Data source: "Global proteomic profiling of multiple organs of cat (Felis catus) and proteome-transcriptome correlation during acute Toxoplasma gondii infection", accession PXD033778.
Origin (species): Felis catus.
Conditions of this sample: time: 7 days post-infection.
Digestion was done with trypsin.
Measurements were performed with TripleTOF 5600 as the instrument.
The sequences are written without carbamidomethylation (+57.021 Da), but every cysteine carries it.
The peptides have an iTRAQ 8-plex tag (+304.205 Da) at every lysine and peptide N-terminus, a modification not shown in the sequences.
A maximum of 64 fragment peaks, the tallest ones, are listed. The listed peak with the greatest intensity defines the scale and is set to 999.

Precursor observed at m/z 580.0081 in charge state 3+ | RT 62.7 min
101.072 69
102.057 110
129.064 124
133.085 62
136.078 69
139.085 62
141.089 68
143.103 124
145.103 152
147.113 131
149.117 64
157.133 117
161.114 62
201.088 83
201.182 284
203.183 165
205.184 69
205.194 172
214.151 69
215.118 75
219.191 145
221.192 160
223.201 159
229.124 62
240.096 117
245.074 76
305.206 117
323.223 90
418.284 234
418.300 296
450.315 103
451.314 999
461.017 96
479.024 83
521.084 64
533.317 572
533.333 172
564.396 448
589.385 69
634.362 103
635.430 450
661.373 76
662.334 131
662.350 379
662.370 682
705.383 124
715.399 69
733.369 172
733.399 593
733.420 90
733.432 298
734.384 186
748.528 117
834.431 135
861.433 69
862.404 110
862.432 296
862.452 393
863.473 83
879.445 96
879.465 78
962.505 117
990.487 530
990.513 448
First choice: LDEAEQLALK
Assignment confidence: 50%
Also possible: LDEAEQIALK - 50%
Peak labels for the first candidate: 101.072 -> immonium Q; 201.088 -> internal EA; 418.300 -> b1; 451.314 -> y1; 533.317 -> b2; 564.396 -> y2; 634.362 -> a3; 635.430 -> y3; 662.370 -> b3; 715.399 -> b4-H2O; 733.399 -> b4; 748.528 -> y4; 862.452 -> b5; 962.505 -> a6; 990.513 -> b6